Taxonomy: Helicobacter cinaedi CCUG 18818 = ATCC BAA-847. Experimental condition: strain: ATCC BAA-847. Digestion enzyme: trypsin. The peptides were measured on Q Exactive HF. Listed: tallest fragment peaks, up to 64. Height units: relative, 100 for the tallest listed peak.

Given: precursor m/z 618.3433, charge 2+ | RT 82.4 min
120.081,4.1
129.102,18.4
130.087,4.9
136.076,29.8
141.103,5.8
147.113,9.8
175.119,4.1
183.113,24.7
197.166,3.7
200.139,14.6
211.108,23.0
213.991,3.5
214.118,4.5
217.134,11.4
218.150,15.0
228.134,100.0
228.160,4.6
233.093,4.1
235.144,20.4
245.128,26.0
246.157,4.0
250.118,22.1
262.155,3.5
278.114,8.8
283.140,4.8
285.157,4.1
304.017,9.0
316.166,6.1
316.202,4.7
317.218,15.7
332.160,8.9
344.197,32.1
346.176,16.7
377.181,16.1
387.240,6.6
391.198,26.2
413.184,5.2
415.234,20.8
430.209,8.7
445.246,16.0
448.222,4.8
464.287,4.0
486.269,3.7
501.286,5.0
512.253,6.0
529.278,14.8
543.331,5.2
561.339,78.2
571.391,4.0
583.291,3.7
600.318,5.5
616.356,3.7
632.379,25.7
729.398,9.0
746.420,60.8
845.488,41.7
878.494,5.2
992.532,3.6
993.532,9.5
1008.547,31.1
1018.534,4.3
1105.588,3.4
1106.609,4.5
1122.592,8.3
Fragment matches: b2 (228.134); y5 (561.339); y7 (746.420); y8 (845.488); int PFV (344.197); y9 (1008.547); immonium Y (136.076); b3 (391.198); int PF (245.128); y6 (632.379); b2-NH3 (211.108); int NY-CO (250.118); int APFV (415.234); y1-H2O (129.102); int NYV (377.181); y3 (317.218); y2 (218.150); a2 (200.139); int PF-CO (217.134); y1 (147.113); y7-NH3 (729.398); int NY (278.114); int NAPF (430.209); y10 (1122.592); int APF (316.166); y1-NH3 (130.087); int NAP (283.140); int YVNA (448.222); int VN (214.118); b9 (1018.534); immonium F (120.081); int VNA (285.157); y4 (464.287)
Sequence: INYVNAPFVAK (0.99)
Modifications: none
Elemental formula: C59H90N14O15
Error: +0.8 ppm
Cleavages seen: 10 of 10
Protein match: D-3-phosphoglycerate dehydrogenase (serA, A0AAI8MLS1)
Protein's organism: Helicobacter cinaedi
Order not fixed by the main ion series: none